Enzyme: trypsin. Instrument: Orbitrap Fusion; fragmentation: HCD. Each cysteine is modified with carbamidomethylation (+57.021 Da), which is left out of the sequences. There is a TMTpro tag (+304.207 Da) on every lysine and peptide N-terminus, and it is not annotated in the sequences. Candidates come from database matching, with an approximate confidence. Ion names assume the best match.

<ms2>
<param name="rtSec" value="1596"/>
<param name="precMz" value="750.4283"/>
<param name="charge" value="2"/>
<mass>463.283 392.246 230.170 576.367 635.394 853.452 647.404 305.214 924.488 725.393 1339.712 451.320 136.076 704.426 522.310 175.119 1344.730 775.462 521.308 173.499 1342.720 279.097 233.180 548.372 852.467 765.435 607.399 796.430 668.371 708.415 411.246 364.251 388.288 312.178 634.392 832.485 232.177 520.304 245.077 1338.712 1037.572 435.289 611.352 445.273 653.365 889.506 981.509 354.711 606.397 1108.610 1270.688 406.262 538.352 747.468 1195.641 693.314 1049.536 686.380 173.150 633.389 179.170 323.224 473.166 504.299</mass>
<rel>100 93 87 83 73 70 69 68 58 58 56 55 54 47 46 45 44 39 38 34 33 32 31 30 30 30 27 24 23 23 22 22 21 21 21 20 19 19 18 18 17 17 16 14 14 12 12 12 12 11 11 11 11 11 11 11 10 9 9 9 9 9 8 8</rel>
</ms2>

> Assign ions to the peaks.
451.32 [y1 +K] | 611.35 [y2 +C] | 668.37 [y3 +G] | 725.39 [y4 +G] | 796.43 [y5 +A] | 853.45 [y6 +G] | 924.49 [y7 +A] | 1037.57 [y8 +L] | 1108.61 [y9 +A] | 392.25 [b1 +S] | 463.28 [b2 +A] | 576.37 [b3 +L] | 647.40 [b4 +A] | 704.43 [b5 +G] | 775.46 [b6 +A] | 832.49 [b7 +G] | 889.51 [b8 +G] | 1049.54 [b9 +C] | 445.27 [b2-H2O] | 364.25 [a1] | 435.29 [a2] | 548.37 [a3] | 747.47 [a6] | 305.21 [intact tag]

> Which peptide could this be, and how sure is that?
1. SALAGAGGCK, firm

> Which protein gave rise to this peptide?
DENN domain containing 4B (Dennd4b, F1LTT7), residues 1227 to 1236; it is shared, with other genes numbering 1.

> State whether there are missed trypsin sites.
No.